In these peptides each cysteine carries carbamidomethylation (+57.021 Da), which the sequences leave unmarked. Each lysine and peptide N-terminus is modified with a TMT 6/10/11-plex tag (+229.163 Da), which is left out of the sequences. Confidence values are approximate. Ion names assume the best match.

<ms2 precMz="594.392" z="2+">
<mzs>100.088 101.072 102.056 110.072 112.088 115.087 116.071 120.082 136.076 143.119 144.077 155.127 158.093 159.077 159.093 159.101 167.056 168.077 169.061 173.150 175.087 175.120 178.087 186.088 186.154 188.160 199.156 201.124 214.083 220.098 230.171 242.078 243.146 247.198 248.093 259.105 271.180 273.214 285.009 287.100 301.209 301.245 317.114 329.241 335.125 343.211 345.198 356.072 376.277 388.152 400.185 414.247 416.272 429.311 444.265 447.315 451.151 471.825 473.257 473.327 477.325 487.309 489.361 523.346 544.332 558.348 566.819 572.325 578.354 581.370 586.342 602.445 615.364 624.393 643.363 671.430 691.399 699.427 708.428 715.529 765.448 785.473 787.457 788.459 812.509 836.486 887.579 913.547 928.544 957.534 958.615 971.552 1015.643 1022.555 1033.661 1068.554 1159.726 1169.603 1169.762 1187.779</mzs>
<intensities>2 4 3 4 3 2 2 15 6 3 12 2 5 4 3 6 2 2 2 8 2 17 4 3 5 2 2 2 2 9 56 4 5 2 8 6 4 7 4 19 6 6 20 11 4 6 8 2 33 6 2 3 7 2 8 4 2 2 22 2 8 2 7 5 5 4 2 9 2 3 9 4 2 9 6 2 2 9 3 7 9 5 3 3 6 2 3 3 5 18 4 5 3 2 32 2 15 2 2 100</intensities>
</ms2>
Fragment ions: 230.171 [whole tag] | 273.214 [a1] | 301.209 [b1] | 376.277 [y1] | 473.257 [b3] | 489.361 [y2] | 558.348 [a4] | 586.342 [b4] | 602.445 [y3] | 671.430 [a5] | 699.427 [b5] | 715.529 [y4] | 812.509 [b6] | 887.579 [y6] | 1187.779 [precursor]
Putative peptide: AGDIILK
Conf.: 0.95
Alternatives: n/a
Mods: only the fixed ones
Elemental formula: C49[13C]8H100N10[15N]2O14
Intensity explained: 38%
Bonds covered: 5 of 6
From protein: Probable periplasmic serine endoprotease DegP-like (H16_A2560, Q0K8M8)
Residues: 324-330
Organism: Cupriavidus necator
Neutral mass: 1186.769 Da
Specificity: one end was not made by the enzyme
Residues whose order the peaks leave open: G2-D3

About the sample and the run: The sample is from Cupriavidus necator H16. Sample details: strain: H16; material: cells. The proteins were cleaved with trypsin. Instrument of acquisition: Q Exactive. Peaks come from MaxQuant's processed lists, in which most multiply charged fragments are given as 1+.